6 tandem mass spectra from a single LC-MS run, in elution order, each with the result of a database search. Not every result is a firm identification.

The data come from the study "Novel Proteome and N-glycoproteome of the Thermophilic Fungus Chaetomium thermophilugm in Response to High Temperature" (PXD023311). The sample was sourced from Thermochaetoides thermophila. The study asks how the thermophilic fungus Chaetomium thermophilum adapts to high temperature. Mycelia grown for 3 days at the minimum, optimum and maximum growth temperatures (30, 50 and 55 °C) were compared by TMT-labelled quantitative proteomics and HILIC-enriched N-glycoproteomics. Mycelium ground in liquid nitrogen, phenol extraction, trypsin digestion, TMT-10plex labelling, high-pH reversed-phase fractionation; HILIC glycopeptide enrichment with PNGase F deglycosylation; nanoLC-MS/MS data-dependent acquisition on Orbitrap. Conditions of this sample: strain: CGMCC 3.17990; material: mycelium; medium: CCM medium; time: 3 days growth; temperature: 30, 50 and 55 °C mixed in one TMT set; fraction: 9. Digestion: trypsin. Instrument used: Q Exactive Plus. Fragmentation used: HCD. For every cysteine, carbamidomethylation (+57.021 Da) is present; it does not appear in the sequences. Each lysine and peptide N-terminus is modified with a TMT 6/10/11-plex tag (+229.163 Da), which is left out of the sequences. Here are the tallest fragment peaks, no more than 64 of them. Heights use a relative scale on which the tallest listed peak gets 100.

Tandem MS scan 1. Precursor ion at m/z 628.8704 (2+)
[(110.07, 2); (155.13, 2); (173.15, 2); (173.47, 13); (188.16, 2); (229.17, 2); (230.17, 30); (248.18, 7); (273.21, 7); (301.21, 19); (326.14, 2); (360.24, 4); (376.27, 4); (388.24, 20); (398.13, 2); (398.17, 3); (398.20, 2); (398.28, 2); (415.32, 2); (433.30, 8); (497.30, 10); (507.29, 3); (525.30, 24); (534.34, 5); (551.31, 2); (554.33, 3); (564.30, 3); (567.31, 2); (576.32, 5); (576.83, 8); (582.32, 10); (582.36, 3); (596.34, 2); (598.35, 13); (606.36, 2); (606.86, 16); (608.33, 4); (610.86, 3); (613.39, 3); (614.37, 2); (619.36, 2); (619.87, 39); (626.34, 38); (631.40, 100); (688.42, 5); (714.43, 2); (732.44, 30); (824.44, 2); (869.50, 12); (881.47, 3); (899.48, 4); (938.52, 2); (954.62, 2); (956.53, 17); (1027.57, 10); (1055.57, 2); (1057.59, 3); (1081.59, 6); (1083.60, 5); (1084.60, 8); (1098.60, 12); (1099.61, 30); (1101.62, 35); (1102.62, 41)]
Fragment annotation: 376.27 (y1 +K); 433.30 (y2 +G); 534.34 (y3 +T); 631.40 (y4 +P); 732.44 (y5 +T); 869.50 (y6 +H); 956.53 (y7 +S); 301.21 (b1 +A); 388.24 (b2 +S); 525.30 (b3 +H); 626.34 (b4 +T); 824.44 (b6 +PT); 881.47 (b7 +G); 613.39 (y4-H2O); 614.37 (y4-NH3); 714.43 (y5-H2O); 938.52 (y7-H2O); 507.29 (b3-H2O); 608.33 (b4-H2O); 273.21 (a1); 360.24 (a2); 497.30 (a3); 598.35 (a4); 619.87 (precursor-H2O 2+); 326.14 (int(SHT)); 110.07 (imm(H)); 230.17 (tag ion)
Interpretation: ASHTPTGK (0.99)
PTMs: only the fixed ones
Molecular formula: C49[13C]8H95N13[15N]2O16
Explained intensity: 61%
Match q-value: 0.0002
Order taken from the database: none

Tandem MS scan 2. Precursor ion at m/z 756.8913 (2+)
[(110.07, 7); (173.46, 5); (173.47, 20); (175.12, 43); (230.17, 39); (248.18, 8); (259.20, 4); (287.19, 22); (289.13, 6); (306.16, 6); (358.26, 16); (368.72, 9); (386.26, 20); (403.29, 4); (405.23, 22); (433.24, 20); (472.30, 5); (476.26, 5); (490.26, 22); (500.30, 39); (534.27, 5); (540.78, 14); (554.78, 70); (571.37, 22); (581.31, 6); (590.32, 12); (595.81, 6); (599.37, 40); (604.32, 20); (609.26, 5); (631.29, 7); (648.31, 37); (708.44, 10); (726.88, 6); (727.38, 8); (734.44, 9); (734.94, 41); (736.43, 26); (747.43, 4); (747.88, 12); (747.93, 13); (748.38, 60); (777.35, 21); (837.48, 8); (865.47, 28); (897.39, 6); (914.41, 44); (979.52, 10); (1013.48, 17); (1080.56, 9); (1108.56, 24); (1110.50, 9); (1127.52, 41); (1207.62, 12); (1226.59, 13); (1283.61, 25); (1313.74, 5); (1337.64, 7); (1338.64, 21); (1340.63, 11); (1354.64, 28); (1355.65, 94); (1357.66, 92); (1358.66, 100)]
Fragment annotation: 175.12 (y1 +R); 306.16 (y2 +M); 405.23 (y3 +V); 534.27 (y4 +E); 648.31 (y5 +N); 777.35 (y6 +E); 914.41 (y7 +H); 1013.48 (y8 +V); 1127.52 (y9 +N); 1226.59 (y10 +V); 287.19 (b1 +G); 386.26 (b2 +V); 500.30 (b3 +N); 599.37 (b4 +V); 736.43 (b5 +H); 368.72 (b5 2+); 865.47 (b6 +E); 433.24 (b6 2+); 979.52 (b7 +N); 490.26 (b7 2+); 1108.56 (b8 +E); 554.78 (b8 2+); 1207.62 (b9 +V); 604.32 (b9 2+); 289.13 (y2-NH3); 631.29 (y5-NH3); 897.39 (y7-NH3); 1110.50 (y9-NH3); 595.81 (b9-NH3 2+); 259.20 (a1); 358.26 (a2); 472.30 (a3); 571.37 (a4); 708.44 (a5); 837.48 (a6); 1080.56 (a8); 747.88 (precursor-H2O 2+); 748.38 (precursor-NH3 2+); 110.07 (imm(H)); 230.17 (tag ion)
Interpretation: GVNVHENEVMR (0.99)
PTMs: only the fixed ones
Molecular formula: C60[13C]4H106N19[15N]O20S
Explained intensity: 61%
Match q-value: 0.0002
Order taken from the database: none

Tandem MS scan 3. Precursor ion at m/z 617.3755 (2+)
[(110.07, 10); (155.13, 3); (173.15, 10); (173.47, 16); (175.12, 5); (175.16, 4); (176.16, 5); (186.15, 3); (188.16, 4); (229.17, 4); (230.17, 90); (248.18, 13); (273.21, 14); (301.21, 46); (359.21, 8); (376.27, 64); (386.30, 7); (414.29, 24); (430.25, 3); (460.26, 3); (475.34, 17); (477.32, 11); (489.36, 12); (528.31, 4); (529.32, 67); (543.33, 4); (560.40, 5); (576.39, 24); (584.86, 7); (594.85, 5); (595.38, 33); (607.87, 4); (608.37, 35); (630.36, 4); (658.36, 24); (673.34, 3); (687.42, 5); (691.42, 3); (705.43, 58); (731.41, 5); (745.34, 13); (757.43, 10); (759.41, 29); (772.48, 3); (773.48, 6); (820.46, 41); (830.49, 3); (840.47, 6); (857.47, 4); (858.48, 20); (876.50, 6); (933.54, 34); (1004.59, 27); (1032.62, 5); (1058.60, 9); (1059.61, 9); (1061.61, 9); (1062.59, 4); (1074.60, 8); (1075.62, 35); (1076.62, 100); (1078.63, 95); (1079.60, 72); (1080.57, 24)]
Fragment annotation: 376.27 (y1 +K); 475.34 (y2 +V); 576.39 (y3 +T); 705.43 (y4 +E); 820.46 (y5 +D); 933.54 (y6 +I); 301.21 (b1 +A); 414.29 (b2 +I); 529.32 (b3 +D); 658.36 (b4 +E); 759.41 (b5 +T); 687.42 (y4-H2O); 840.47 (b6-H2O); 273.21 (a1); 386.30 (a2); 630.36 (a4); 731.41 (a5); 608.37 (precursor-H2O 2+); 230.17 (tag ion)
Interpretation: AIDETVK (0.95)
PTMs: only the fixed ones
Molecular formula: C49[13C]8H98N10[15N]2O17
Explained intensity: 48%
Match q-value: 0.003
Order taken from the database: none

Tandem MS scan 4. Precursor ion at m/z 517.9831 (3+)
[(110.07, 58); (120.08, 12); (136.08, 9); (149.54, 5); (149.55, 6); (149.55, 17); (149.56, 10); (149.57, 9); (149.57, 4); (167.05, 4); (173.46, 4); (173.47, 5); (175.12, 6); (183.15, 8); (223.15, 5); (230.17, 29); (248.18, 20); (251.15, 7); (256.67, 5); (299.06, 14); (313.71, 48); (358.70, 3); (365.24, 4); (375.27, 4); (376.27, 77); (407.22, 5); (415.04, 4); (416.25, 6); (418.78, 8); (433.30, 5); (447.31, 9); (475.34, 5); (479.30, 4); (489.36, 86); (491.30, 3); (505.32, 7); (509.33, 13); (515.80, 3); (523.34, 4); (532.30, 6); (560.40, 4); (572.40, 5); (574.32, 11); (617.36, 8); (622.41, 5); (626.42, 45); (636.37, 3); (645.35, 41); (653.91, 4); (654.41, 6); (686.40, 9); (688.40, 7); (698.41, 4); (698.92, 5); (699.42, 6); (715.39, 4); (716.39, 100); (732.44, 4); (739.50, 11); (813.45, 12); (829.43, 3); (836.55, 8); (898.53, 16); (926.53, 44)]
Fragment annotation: -
Interpretation: unidentified

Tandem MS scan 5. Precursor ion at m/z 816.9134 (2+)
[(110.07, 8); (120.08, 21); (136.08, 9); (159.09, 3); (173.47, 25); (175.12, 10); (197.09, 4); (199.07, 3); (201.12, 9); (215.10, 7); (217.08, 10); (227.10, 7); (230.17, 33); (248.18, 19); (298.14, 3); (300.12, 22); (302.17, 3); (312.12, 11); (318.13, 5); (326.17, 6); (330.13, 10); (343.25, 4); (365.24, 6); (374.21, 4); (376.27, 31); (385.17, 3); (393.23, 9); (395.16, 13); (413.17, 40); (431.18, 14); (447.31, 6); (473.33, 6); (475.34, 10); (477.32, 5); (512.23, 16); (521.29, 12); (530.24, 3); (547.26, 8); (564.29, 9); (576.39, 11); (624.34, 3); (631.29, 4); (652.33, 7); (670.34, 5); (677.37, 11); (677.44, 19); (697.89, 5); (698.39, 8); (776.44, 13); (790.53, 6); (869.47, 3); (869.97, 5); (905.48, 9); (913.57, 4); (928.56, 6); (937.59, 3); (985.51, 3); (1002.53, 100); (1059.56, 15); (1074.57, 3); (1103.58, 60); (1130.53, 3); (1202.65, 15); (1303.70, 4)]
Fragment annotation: -
Interpretation: no confident match

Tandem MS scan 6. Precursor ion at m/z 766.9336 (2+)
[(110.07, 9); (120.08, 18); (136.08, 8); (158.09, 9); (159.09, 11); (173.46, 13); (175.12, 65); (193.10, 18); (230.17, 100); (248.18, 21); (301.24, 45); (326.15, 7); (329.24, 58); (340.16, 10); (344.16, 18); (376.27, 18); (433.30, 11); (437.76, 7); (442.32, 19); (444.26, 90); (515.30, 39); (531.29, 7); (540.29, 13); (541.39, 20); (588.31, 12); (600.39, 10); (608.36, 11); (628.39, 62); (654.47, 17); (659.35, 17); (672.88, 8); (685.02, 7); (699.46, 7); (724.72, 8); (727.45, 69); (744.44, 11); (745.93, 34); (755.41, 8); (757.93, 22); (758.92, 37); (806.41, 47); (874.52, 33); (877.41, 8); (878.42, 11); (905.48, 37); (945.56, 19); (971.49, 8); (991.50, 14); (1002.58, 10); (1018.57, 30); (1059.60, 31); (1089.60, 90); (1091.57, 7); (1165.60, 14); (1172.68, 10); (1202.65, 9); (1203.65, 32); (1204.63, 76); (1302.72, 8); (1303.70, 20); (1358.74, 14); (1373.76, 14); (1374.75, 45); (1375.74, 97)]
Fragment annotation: 175.12 (y1 +R); 531.29 (y5); 588.31 (y6 +G); 659.35 (y7 +A); 806.41 (y8 +F); 905.48 (y9 +V); 1018.57 (y10 +L); 1089.60 (y11 +A); 1204.63 (y12 +D); 329.24 (b1 +V); 444.26 (b2 +D); 515.30 (b3 +A); 628.39 (b4 +L); 727.45 (b5 +V); 874.52 (b6 +F); 945.56 (b7 +A); 1002.58 (b8 +G); 1059.60 (b9 +G); 1172.68 (b10 +I); 1358.74 (b12 +GE); 158.09 (y1-NH3); 344.16 (y3-NH3); 301.24 (a1); 600.39 (a4); 699.46 (a5); 757.93 (precursor-H2O 2+); 120.08 (imm(F)); 230.17 (tag ion)
Interpretation: VDALVFAGGIGER (0.99)
PTMs: only the fixed ones
Molecular formula: C66[13C]4H114N17[15N]O20
Explained intensity: 63%
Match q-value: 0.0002
Order taken from the database: G11-E12
Further peaks fit a co-eluting peptide: VIVLWTANTER/2 at m/z 765.94, with 442.32 (b2); 541.39 (b3); 654.47 (b4); 877.41 (y7); 1202.65 (y10)